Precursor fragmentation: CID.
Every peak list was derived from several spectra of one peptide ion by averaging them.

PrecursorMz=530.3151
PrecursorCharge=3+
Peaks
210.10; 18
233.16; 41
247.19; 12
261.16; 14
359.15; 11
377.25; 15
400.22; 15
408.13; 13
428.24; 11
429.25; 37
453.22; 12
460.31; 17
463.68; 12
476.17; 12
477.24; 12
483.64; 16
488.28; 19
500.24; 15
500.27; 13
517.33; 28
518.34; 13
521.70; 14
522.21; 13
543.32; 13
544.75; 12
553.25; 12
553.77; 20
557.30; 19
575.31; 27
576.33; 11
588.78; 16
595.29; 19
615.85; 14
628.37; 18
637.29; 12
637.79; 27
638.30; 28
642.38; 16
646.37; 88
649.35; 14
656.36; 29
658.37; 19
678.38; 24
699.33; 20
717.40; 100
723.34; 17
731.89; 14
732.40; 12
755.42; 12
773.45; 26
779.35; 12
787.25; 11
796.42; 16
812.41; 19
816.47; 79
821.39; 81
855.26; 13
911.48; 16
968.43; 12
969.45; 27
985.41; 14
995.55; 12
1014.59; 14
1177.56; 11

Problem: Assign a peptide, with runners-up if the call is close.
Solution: FLVQSVVVAEGTLVK
Est. probability: 99%

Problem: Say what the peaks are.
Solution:
717.40: y7
646.37: y6
816.47: y8
233.16: a2
656.36: b6-H2O
517.33: y5
575.31: b5
773.45: b7
557.30: b5-H2O
488.28: b4
628.37: y6-H2O
460.31: y4
400.22: y8-NH3²⁺
1014.59: y10
261.16: b2
755.42: b7-H2O
428.24: LVQS internal
359.15: AEGT internal